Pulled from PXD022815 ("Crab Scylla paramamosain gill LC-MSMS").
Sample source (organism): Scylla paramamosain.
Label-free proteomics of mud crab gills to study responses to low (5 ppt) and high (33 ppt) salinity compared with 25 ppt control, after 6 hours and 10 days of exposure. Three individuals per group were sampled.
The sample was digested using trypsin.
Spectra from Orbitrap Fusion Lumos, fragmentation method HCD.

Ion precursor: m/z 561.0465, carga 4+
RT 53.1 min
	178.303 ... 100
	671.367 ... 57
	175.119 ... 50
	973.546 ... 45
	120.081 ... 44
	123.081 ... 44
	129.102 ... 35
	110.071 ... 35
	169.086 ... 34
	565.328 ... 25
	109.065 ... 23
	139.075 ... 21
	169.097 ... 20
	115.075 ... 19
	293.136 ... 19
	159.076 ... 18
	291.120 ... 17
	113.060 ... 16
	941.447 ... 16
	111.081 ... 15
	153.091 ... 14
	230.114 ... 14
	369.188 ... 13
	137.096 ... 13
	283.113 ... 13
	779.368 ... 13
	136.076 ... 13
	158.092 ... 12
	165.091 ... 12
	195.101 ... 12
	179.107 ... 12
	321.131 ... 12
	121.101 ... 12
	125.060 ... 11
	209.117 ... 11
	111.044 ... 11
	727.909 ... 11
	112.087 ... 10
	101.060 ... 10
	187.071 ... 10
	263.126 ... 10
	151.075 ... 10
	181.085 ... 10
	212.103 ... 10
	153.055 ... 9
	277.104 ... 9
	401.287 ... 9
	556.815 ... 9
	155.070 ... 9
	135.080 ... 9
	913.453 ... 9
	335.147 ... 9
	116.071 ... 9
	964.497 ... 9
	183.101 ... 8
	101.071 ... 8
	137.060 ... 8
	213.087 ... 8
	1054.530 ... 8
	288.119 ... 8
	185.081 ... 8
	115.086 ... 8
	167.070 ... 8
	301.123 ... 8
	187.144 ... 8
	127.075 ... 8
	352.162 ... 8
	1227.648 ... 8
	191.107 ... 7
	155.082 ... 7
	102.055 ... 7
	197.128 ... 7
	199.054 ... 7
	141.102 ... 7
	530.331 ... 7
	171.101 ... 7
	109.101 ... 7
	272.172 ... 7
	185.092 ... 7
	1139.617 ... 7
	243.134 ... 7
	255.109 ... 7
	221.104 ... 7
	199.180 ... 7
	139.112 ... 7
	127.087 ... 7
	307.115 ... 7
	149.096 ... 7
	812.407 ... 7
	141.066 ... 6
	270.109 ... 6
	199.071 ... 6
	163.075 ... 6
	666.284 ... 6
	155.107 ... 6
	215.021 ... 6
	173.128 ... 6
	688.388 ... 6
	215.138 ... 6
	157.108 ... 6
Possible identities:
- DATQSNVAIPDRPAFQELIR	90%
PTMs: none
Error: +0.9 ppm
Explained intensity: 27%
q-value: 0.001
Matched peaks:
175.119  y1
401.287  y3
530.331  y4
973.546  y8
565.328  y9++
671.367  y11++
727.909  y12++
187.071  b2
288.119  b3
157.108  y1-H2O
158.092  y1-NH3
556.815  y9-NH3++
1227.648  y10-NH3
270.109  b3-H2O
159.076  a2
369.188  int PDR
101.071  imm(Q)
102.055  imm(E)
112.087  imm(R-NH3)
120.081  imm(F)